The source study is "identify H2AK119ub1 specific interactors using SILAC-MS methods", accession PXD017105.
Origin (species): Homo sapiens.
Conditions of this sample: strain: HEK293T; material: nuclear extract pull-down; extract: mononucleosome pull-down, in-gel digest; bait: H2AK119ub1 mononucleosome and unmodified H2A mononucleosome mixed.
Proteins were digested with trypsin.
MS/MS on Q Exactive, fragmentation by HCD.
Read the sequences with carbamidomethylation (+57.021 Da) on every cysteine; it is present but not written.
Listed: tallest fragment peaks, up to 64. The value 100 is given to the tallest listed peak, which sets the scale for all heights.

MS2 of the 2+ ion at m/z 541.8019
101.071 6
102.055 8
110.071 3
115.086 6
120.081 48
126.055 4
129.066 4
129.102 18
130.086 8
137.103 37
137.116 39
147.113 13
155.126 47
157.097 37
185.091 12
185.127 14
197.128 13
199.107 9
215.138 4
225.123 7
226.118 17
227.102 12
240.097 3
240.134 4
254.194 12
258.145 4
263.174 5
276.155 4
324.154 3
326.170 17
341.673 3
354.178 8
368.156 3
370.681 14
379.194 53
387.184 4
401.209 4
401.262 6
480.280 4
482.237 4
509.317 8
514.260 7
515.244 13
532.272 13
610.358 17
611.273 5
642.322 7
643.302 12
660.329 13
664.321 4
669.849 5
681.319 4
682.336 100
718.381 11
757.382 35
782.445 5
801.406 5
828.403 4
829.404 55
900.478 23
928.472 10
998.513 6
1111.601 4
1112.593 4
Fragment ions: 155.13 (y1) | 254.19 (y2) | 401.26 (y3) | 480.28 (b4) | 682.34 (b6) | 341.67 (b6²⁺) | 829.40 (b7) | 928.47 (b8) | 137.12 (y1-H2O) | 263.17 (b2-NH3) | 664.32 (b6-H2O) | 801.41 (a7) | 900.48 (a8) | 102.06 (Imm-E) | 120.08 (Imm-F)
Proposed sequence: LR(+10)AESDFVK(+8), almost certain, 98%
Chemical formula: C35[13C]12H77N7[15N]6O15
Intensity explained: 42%
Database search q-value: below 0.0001
Precursor neutral mass: 1081.589 Da
Order not shown by the fragments: L1-E4, S5-D6